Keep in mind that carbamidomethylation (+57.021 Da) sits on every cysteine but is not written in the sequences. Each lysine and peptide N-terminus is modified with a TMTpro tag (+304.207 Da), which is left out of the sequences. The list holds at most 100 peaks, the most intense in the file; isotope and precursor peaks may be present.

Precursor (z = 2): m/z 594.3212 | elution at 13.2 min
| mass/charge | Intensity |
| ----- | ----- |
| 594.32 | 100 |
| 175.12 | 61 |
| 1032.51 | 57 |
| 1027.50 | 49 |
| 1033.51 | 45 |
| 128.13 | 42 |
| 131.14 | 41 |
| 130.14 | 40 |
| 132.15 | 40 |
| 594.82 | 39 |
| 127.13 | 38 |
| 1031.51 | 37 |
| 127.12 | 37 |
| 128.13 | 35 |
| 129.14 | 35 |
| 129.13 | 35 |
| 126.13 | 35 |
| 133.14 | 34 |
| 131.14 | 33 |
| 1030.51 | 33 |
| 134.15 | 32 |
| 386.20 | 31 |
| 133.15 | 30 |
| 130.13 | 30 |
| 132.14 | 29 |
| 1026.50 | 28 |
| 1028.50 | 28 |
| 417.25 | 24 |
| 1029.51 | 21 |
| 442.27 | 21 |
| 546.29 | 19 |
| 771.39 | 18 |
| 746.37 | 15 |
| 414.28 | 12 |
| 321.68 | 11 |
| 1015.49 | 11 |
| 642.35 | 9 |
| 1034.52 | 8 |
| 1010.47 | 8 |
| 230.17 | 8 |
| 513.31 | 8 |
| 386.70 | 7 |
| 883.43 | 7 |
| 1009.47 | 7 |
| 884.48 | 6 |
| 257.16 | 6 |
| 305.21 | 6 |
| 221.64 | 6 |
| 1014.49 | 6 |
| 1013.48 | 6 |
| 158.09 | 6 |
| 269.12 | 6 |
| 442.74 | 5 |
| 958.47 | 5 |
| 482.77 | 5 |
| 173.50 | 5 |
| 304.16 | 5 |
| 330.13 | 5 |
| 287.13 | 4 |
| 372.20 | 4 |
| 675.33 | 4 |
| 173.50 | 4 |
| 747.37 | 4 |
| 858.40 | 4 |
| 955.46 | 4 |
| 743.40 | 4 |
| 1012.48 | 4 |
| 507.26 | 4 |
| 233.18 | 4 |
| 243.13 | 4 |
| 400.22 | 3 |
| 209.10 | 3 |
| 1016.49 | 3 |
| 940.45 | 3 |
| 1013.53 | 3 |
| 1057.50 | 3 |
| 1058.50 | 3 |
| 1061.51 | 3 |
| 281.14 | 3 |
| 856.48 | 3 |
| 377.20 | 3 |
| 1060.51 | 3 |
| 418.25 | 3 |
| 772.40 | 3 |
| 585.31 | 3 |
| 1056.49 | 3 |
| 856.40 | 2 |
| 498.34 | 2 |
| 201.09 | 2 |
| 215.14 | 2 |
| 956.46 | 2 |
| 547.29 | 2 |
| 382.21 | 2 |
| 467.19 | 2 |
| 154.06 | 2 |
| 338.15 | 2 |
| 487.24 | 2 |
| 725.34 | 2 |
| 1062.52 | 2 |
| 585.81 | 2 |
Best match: HAEELER
Certainty: 0.99
Runners-up: none in contention
Modified residues: only the fixed ones; Chemical formula: C44[13C]7H83N13[15N]2O17; Precursor error: +1.0 ppm; Explained intensity: 67%; Cleavages seen: 6 of 6; Taxon: Rattus norvegicus; Observed mass: 1186.628 Da
Peak identities:
126.13  tag reporter
127.12  tag reporter
127.13  tag reporter
128.13  tag reporter
128.13  tag reporter
129.13  tag reporter
129.14  tag reporter
130.13  tag reporter
130.14  tag reporter
131.14  tag reporter
131.14  tag reporter
132.14  tag reporter
132.15  tag reporter
133.14  tag reporter
133.15  tag reporter
134.15  tag reporter
158.09  y1-NH3
175.12  y1
287.13  y2-NH3
304.16  y2
305.21  intact tag
330.13  internal AEE
377.20  b4-H2O++
386.20  b4++
386.70  b4++ isotope
400.22  y3-NH3
414.28  a1
417.25  y3
418.25  y3 isotope
442.27  b1
442.74  b5++
507.26  b6++
513.31  b2
546.29  y4
547.29  y4 isotope
585.31  precursor-H2O++
594.32  precursor++
594.82  precursor++ isotope
642.35  b3
675.33  y5
743.40  a4
746.37  y6
747.37  y6 isotope
771.39  b4
772.40  b4 isotope
856.48  a5
884.48  b5
1013.53  b6

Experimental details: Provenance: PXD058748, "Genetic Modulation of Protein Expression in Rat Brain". The sample material stems from Rattus norvegicus. The sample: material: whole brain. Enzyme: trypsin. Acquisition details: instrument Orbitrap Fusion, fragmentation HCD.